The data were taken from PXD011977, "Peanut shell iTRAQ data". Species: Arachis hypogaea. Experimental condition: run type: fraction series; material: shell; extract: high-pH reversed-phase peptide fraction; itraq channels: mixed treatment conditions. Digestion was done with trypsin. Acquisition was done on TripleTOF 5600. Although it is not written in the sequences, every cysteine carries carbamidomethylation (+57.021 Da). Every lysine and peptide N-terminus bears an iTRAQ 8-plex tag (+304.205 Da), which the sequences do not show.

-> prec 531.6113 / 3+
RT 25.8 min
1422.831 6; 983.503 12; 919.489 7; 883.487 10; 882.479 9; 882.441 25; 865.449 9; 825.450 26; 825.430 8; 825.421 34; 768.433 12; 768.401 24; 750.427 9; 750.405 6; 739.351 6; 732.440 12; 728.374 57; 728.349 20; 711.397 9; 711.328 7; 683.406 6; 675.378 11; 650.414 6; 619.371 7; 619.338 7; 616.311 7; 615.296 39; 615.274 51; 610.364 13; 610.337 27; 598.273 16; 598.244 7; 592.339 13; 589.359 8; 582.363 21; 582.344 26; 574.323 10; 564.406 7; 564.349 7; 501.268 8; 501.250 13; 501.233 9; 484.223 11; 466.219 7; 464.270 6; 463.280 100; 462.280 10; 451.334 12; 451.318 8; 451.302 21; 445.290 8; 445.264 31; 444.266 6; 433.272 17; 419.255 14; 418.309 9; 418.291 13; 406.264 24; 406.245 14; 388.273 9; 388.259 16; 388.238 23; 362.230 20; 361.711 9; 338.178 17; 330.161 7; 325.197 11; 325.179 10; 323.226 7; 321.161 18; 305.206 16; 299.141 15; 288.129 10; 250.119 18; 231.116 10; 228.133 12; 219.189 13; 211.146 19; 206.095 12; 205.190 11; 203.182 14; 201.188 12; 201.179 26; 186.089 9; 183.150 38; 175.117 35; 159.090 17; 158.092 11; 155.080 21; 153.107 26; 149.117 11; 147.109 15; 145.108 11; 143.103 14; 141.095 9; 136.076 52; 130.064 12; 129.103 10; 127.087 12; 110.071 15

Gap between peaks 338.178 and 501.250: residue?
Measured gap 163.072 versus residue mass 163.063: a match to tyrosine (Y).

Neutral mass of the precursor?
The m/z less the proton mass (1.00728), all multiplied by 3, is 1591.812 Da.

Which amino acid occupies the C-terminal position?
R, that is, arginine.

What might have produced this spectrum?
1) TGFTGPLNYYR (confidence 0.99)

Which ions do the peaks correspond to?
[(463.28, "b2"), (728.37, "y5"), (136.08, "Imm-Y"), (615.30, "y4"), (175.12, "y1"), (825.42, "y6"), (445.26, "b2-H2O"), (610.34, "b3"), (882.44, "y7"), (406.26, "b1"), (582.36, "a3"), (321.16, "y2-NH3"), (338.18, "y2"), (598.27, "y4-NH3"), (305.21, "tag ion"), (592.34, "b3-H2O"), (501.25, "y3"), (768.43, "b5"), (983.50, "y8"), (158.09, "y1-NH3"), (484.22, "y3-NH3"), (865.45, "b6"), (711.40, "b4"), (711.33, "y5-NH3"), (683.41, "a4"), (750.41, "b5-H2O")]

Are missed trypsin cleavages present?
It has none.